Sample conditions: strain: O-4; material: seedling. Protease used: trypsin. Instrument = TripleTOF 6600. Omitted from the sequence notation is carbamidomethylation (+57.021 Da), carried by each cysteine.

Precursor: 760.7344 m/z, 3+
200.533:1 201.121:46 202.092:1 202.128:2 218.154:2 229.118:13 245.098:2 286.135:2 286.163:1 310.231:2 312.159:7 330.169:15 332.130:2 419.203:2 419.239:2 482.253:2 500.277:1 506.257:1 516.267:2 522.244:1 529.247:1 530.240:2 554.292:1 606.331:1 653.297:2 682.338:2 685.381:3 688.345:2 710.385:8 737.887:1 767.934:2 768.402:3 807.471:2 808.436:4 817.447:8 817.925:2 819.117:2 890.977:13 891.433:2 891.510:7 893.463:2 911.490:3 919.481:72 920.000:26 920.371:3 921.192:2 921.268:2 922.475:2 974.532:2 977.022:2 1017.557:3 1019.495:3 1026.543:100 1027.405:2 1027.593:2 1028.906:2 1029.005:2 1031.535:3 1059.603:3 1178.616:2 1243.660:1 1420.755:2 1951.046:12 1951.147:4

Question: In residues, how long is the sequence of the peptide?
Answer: Residue count: 19.

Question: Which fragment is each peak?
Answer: 201.12: a2, 202.13: a2 13C, 229.12: b2, 312.16: b3-H2O, 330.17: b3, 419.20: internal GFVD, 419.24: internal TLGF, 482.25: b5-H2O, 500.28: b5, 710.39: y11++, 808.44: y13-H2O++, 817.45: y13++, 890.98: y14++, 919.48: y15++, 922.48: y7, 974.53: b9, 1017.56: y17-H2O++, 1019.50: y8-H2O, 1026.54: y17++, 1951.05: y16

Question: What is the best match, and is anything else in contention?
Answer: DITLGFVDLLRDDFIEKDR
Confidence: 0.99

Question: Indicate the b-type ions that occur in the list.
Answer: b2, b3, b5 and b9.

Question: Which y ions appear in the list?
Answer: y7, y11, y13, y14, y15, y16 and y17.